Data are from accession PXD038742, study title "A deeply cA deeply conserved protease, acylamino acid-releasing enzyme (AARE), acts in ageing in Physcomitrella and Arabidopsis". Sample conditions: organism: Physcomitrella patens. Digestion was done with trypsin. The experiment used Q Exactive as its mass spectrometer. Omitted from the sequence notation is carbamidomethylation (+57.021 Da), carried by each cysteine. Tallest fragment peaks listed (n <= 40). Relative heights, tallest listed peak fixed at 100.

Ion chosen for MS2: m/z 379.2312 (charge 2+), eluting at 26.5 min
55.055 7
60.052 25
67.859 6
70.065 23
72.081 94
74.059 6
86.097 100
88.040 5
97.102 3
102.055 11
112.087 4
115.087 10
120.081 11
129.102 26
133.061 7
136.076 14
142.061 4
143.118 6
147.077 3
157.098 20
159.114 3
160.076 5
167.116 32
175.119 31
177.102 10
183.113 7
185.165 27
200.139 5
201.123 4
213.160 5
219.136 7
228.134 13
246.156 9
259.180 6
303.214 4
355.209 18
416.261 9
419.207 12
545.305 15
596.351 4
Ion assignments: y1 at 175.119, y4 at 416.261, y5 at 545.305, b2 at 213.160, a2 at 185.165, imm(V) at 72.081, imm(L/I) at 86.097, imm(E) at 102.055, imm(R-17) at 112.087
Best hit: IVEAAVR
Assignment confidence: more likely than not
Measured neutral mass: 756.448 Da